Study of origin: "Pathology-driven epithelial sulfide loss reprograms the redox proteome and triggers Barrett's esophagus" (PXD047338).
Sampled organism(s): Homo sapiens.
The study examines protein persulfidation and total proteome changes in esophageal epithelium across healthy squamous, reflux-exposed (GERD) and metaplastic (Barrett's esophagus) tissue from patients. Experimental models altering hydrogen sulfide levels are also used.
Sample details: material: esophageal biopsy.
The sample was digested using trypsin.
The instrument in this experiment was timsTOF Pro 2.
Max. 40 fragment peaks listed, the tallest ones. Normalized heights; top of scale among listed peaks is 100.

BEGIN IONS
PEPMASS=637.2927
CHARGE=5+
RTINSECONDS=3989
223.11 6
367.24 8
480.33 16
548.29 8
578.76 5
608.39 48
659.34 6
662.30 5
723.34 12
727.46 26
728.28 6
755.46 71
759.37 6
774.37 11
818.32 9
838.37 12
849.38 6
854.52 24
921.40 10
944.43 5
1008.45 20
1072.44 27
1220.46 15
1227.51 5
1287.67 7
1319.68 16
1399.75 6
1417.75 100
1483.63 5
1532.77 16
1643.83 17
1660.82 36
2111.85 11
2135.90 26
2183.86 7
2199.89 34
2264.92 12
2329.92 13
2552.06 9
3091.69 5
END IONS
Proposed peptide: RPIIQFVESGDDKNSNYFSM(ox)DSM(ox)EGKR 0.90
Modified residues: oxidation on M20 and oxidation on M23; Molecular formula: C134H208N38O48S2; Error: -5.4 ppm; Backbone bonds with an ion: 9 of 26; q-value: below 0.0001; Protein: Tripartite motif-containing protein 29 (TRIM29, Q14134); Protein positions: 77-103; Protein's organism: Homo sapiens; Neutral mass: 3181.427 Da
Fragment ions: 367.24 b3; 480.33 b4; 608.39 b5; 659.34 y6-CH4SO; 723.34 y6; 727.46 a6; 755.46 b6; 774.37 y7-CH4SO; 838.37 y7; 854.52 b7; 1072.44 y9; 2135.90 y19-CH4SO; 2199.89 y19; 2264.92 y20-CH4SO